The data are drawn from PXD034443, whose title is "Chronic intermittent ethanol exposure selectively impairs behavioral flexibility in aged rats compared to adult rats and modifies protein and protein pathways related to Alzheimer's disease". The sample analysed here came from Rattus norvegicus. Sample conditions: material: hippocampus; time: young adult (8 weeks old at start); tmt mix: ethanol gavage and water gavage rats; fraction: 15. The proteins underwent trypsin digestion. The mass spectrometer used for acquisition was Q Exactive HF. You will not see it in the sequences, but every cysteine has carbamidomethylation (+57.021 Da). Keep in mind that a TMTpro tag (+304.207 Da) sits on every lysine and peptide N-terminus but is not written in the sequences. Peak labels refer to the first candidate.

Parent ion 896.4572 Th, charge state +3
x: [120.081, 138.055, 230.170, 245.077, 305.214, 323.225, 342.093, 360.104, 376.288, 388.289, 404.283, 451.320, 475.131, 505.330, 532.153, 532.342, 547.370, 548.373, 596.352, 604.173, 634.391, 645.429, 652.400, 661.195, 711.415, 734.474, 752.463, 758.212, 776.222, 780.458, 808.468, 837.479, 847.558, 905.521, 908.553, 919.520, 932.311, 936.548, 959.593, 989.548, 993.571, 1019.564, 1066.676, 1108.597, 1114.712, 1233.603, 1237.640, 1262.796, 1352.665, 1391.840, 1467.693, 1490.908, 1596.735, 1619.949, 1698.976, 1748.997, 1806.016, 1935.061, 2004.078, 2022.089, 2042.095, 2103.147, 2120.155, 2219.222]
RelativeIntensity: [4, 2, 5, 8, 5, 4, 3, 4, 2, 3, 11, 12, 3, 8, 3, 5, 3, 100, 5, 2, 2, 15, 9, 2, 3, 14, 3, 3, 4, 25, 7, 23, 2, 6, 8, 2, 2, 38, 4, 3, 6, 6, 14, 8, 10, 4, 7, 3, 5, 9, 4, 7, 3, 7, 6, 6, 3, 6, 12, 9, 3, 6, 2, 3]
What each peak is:
y1 451.320
y2 548.373
y4 734.474
y5 847.558
b1 404.283
b2 505.330
b3 652.400
b4 780.458
b5 837.479
b6 936.548
b7 993.571
b8 1108.597
b9 1237.640
b10 1352.665
b11 1467.693
b12 1596.735
b3-H2O 634.391
b6-NH3 919.520
a1 376.288
a4 752.463
a6 908.553
DE internal 245.077
DED-H2O internal 342.093
DED internal 360.104
DEDD internal 475.131
imm F 120.081
cleaved tag 305.214
Top hit: VTFQGVGDEDDEDEISVPK
Confidence: 99%
Formula: C104[13C]14H185N23[15N]4O43 | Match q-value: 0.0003